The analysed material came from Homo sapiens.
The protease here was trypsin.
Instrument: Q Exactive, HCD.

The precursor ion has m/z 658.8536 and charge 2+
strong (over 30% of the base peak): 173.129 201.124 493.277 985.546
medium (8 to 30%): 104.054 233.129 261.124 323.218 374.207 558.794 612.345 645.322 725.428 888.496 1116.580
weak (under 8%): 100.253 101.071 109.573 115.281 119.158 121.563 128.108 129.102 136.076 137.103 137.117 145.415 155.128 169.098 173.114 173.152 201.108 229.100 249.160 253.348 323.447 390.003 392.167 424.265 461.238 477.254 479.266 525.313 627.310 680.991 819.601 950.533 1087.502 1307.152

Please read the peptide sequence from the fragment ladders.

At charge 2+, a precursor m/z of 658.8536 gives a neutral mass of 1315.693 Da.

y series, read from the C-terminus, starting from water plus a proton (19.018):
y1 155.128: +136.110 = K(+8.01)
y3 323.218: +168.090 = a gap (could be A + P, in either order)
y4 424.265: +101.047 = T
y5 525.313: +101.048 = T
y6 612.345: +87.032 = S
y7 725.428: +113.083 = L/I
y8 888.496: +163.068 = Y
y9 985.546: +97.050 = P
y10 1116.580: +131.034 = M
Delta mass, final y ion to intact peptide (MH+): 200.12 = a gap (could be L/I + S, or T + V, in either order)

Partial sequence: {200.12}MPYLSTT{168.090}K[Label:13C(6)15N(2)]. Leu and Ile weigh the same, so both are written L.

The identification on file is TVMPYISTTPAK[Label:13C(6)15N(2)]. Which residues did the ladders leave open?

200.12 = TV (calculated 200.116)
168.090 = PA (calculated 168.090)
The whole peptide comes to 1315.694 Da, against 1315.693 measured.

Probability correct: 0.99
Annotated peaks:
155.128,y(1)
323.218,y(3)
424.265,y(4)
525.313,y(5)
612.345,y(6)
725.428,y(7)
888.496,y(8)
985.546,y(9)
493.277,y(9)^2
1116.580,y(10)
558.794,y(10)^2
201.124,b(2)
137.117,y(1)-18
173.129,a(2)
169.098,internal PA
201.108,internal MP-28
229.100,internal MP
233.129,internal PY-28
261.124,internal PY
374.207,internal PYI
392.167,internal MPY
461.238,internal PYIS
104.054,imm(M)
136.076,imm(Y)